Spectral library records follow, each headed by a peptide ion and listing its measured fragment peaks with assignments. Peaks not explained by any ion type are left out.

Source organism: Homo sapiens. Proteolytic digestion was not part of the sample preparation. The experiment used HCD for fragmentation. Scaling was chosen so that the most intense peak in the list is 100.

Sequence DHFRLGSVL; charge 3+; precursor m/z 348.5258
110.07   53 (immonium H) / 120.08   30 (immonium F) / 132.10   100 (y1) / 225.10   31 (a2) / 253.09   83 (b2) / 278.63   15 (b4++) / 363.69   55 (b6++) / 398.20   39 (b7-H2O++)
400.16   16 (b3) / 407.21   32 (b7++) / 556.27   11 (b4) / 669.35   11 (b5) / 698.37   12 (a6) / 726.37   24 (b6) / 785.41   48 (a7) / 795.39   61 (b7-H2O)
813.40   44 (b7)
Certainty: 99%

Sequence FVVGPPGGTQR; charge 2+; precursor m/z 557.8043
120.08   39 (immonium F) / 129.10   70 (int(VG-CO)) / 157.10   9 (int(VG)) / 175.12   11 (y1) / 219.15   60 (a2) / 247.14   53 (b2) / 308.17   12 (y6++) / 356.69   65 (y7++)
518.27   9 (y5) / 615.32   37 (y6) / 712.38   45 (y7) / 769.40   100 (y8) / 868.46   75 (y9)
Certainty: 99%